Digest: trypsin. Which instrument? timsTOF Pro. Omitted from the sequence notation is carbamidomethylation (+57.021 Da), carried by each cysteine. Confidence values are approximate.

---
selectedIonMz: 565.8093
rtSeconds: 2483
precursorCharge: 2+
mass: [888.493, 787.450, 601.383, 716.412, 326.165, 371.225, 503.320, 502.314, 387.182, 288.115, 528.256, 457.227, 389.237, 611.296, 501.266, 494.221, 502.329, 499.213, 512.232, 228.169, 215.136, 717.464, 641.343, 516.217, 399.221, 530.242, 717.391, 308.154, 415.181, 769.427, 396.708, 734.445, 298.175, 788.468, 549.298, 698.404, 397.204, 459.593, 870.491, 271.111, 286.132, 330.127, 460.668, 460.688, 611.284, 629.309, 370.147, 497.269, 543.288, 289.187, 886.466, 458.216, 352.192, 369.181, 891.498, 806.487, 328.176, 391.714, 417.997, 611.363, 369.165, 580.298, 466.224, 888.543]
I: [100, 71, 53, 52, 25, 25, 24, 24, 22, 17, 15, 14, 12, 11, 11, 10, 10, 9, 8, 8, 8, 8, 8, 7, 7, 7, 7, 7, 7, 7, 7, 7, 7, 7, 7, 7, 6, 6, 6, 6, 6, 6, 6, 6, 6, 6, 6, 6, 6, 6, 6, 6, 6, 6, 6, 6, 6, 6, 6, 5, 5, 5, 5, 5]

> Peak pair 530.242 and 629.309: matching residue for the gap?
The gap equals 99.067 and corresponds to valine (V), which has a residue mass of 99.068.

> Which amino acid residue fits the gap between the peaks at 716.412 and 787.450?
Observed 71.038, residue mass 71.037, matched to alanine (A).

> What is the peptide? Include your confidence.
ELTADVIELK
Chance of being right: 0.99
Could also be: none close

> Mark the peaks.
[(389.24, "y3"), (502.31, "y4"), (601.38, "y5"), (716.41, "y6"), (787.45, "y7"), (888.49, "y8"), (530.24, "b5"), (629.31, "b6"), (371.23, "y3-18"), (698.40, "y6-18"), (870.49, "y8-18"), (326.17, "b3-18"), (397.20, "b4-18"), (512.23, "b5-18"), (611.30, "b6-18"), (215.14, "a2"), (288.12, "internal TAD"), (387.18, "internal TADV"), (399.22, "internal ADVI"), (457.23, "internal DVIE")]

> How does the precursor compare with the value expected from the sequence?
The computed m/z is 565.8188; the error is therefore -16.8 ppm.